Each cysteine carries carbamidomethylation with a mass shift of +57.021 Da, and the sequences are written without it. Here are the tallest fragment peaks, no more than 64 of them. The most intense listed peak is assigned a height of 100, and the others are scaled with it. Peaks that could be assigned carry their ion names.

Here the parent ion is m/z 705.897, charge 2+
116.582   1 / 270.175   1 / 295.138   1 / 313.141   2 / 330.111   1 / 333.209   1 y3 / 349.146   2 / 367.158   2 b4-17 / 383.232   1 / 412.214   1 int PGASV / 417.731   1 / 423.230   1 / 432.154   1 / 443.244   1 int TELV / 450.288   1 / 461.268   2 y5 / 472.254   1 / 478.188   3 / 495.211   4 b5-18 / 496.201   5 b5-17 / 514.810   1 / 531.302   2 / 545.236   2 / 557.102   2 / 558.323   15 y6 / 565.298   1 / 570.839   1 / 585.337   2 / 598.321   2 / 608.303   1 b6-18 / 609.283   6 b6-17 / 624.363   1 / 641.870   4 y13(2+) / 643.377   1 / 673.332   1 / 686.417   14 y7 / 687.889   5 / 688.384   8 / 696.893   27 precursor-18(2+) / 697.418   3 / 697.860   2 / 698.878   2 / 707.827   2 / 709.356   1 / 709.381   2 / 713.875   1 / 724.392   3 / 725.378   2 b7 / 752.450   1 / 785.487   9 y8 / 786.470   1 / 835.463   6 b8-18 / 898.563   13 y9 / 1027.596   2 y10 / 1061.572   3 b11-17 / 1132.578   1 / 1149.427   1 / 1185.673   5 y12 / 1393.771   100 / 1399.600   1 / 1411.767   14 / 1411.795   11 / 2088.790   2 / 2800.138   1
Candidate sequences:
1. QPGTELVKPGASVK 0.99
Molecular formula: C62H107N17O20 | Calculated monoisotopic mass: 1409.7878 Da | Bond coverage: 9 of 13 | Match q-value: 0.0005 | Peptide ends: one end was not made by the enzyme

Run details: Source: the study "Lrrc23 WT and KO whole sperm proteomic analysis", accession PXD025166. Sample: Mus musculus. The study asks how loss of LRRC23, a protein needed to stabilise the sperm axoneme, changes the sperm proteome. Whole sperm from Lrrc23 wild-type and knockout mice were compared by label-free proteomics, one run per genotype. Sample conditions: material: sperm; genotype: Lrrc23 knockout; extract: urea lysate, trypsin digest. Digestion of the proteins employed trypsin. Instrument of acquisition: timsTOF Pro.